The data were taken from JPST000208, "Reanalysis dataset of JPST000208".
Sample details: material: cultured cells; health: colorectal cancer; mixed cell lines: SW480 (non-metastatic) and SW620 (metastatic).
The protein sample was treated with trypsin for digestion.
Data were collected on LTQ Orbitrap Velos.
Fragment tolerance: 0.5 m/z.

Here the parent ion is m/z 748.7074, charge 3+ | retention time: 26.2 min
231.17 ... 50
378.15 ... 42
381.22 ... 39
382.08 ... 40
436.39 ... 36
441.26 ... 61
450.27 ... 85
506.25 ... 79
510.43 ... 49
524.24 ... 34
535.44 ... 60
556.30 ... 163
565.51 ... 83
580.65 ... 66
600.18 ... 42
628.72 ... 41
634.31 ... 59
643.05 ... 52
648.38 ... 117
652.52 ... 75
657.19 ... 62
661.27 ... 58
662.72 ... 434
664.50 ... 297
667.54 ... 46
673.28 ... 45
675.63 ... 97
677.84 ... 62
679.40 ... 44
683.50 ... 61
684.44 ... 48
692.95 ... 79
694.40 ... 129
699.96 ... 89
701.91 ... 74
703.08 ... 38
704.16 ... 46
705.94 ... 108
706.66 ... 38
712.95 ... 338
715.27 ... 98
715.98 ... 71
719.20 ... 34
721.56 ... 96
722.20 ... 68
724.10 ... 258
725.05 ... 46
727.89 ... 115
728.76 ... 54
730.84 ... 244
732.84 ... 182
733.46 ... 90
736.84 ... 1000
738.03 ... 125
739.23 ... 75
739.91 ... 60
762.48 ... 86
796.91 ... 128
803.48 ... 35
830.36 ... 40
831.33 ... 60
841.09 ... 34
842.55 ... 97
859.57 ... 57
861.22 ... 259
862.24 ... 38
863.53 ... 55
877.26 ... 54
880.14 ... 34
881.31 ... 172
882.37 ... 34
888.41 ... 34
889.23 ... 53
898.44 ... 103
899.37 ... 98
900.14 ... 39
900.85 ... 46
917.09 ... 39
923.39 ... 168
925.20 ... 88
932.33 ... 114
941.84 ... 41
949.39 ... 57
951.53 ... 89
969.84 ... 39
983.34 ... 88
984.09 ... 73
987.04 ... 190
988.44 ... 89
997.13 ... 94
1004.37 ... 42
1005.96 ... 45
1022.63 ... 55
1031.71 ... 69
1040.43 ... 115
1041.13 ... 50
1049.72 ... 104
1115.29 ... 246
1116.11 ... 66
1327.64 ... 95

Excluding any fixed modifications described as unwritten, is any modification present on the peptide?
Negative.

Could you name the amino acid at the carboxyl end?
Residue: lysine (K).

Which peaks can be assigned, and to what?
mz,ion
381.22,y3 +FSK
842.55,y7
1327.64,y12
664.50,y12(2+)
732.84,y13(2+) +H
796.91,y14(2+) +K
861.22,y15(2+) +K
925.20,y16(2+) +K
662.72,y17(3+) +H
705.94,y18(3+) +E
524.24,b4
565.51,b9(2+)
701.91,b12(2+) +SSV
932.33,b16(2+)
1005.96,b17(2+) +F
1049.72,b18(2+) +S
378.15,b3-H2O
634.31,b5-H2O
762.48,b6-H2O
556.30,b9-H2O(2+)
997.13,b17-H2O(2+)
231.17,a2
923.39,y8-H2O or b16-H2O(2+)

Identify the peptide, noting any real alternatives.
EEHKKKHPDSSVNFAEFSK
Confidence: 0.99

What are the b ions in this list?
b4, b9, b12, b16, b17 and b18.

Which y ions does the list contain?
y3, y7, y12, y13, y14, y15, y16, y17 and y18.

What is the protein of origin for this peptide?
High mobility group protein B2 (HMGB2, P26583), residues 25 to 43.